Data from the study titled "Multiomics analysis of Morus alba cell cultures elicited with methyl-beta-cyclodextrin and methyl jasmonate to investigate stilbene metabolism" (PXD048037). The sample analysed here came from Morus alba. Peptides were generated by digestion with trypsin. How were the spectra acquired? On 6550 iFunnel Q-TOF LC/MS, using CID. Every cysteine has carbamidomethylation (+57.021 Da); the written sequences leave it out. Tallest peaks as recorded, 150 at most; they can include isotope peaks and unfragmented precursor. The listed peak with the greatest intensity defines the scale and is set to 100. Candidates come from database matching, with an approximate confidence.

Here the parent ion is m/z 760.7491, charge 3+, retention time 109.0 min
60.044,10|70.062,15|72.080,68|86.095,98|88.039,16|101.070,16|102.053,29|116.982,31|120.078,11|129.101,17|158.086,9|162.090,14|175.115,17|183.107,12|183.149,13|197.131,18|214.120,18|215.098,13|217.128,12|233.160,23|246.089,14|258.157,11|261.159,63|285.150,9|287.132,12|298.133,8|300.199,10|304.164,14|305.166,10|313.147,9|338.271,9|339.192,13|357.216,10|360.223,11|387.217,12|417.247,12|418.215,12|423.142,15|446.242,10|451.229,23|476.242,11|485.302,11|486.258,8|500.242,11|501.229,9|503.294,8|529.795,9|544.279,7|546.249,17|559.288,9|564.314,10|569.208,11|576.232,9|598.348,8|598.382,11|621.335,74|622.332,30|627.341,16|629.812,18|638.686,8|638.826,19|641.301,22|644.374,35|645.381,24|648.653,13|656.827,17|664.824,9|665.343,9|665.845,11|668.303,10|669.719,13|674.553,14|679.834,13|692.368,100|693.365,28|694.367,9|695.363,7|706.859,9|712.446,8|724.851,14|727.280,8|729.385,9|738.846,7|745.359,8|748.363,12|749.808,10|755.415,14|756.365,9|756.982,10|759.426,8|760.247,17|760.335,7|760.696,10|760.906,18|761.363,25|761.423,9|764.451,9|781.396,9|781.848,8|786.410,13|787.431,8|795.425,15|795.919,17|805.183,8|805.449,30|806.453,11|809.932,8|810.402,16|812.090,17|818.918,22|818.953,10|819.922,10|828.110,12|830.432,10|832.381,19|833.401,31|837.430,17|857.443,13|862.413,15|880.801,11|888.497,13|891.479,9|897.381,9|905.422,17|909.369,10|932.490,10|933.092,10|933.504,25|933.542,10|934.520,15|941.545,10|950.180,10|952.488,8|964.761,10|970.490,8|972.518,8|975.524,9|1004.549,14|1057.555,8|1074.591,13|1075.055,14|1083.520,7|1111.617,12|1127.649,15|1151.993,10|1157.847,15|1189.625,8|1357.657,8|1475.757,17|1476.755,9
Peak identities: 175.115 (y1 +R); 304.164 (y2 +E); 451.229 (y3 +F); 564.314 (y4 +L); 621.335 (y5 +G); 692.368 (y6 +A); 805.449 (y7 +L); 933.504 (y8 +Q); 1004.549 (y9 +A); 818.918 (y15++); 932.490 (y17++ +NL); 261.159 (b2 +LF); 360.223 (b3 +V); 417.247 (b4 +G); 644.374 (b6 +NL); 888.497 (b8 +PF); 975.524 (b9 +S); 1074.591 (b10 +V); 1189.625 (b11 +D); 1475.757 (b14 +SAQ); 287.132 (y2-NH3); 787.431 (y7-H2O); 810.402 (y15-NH3++); 952.488 (y18-NH3++); 1075.055 (y20-H2O++); 627.341 (b6-NH3); 1057.555 (b10-NH3); 233.160 (a2); 60.044 (imm S); 72.080 (imm V); 86.095 (imm L/I); 88.039 (imm D); 101.070 (imm Q); 102.053 (imm E); 120.078 (imm F); 622.332 (y5 M+1); 645.381 (b6 M+1); 806.453 (y7 M+1); 1476.755 (b14 M+1)
Call: LFVGNLPFSVDSAQLAGLFER
Confidence in the match: 0.90
Runners-up: nothing close
Mods: none | Calculated monoisotopic mass: 2279.1950 Da | Error: +13.3 ppm | Share of listed intensity explained: 41% | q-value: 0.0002 | Neutral mass: 2279.225 Da